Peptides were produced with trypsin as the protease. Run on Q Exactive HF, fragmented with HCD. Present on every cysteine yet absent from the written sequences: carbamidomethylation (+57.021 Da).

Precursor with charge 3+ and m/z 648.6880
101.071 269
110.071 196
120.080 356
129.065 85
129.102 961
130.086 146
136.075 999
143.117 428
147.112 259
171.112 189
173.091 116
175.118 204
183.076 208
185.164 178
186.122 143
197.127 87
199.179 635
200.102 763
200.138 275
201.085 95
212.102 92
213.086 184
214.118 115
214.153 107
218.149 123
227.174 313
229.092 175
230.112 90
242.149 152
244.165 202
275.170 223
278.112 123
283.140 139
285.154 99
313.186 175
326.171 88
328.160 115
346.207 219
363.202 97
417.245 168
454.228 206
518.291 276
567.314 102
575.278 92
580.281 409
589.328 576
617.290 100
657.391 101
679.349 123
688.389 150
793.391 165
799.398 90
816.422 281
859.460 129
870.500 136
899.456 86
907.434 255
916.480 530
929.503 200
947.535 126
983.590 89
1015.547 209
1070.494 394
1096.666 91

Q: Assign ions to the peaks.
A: imm Q 101.071 | y1-H2O 129.102 | y1-NH3 130.086 | imm Y 136.075 | y1 147.112 | internal AAG 200.102 | b2 200.138 | internal VGG 214.118 | y2 218.149 | internal GGN 229.092 | y3 275.170 | internal NVA 285.154 | internal PDL 326.171 | internal VGGN 328.160 | y4 346.207 | b3 363.202 | y5 417.245 | internal PDLQ 454.228 | y6 518.291 | internal PDLQI 567.314 | b5 575.278 | y7 589.328 | y8 688.389 | b7-NH3 799.398 | b7 816.422 | y10 859.460 | y11-NH3 899.456 | y11 916.480 | b8 929.503 | y12 1015.547

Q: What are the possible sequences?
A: AKYPDLQIVGGNVATAAGAK (prob. 99%)

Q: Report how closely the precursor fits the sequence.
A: The deviation from the calculated m/z of 648.6898 is -2.8 ppm.

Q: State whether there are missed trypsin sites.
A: Missed cleavages: 1; C-terminal to K2.

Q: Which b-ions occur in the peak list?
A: b2, b3, b5, b7 and b8.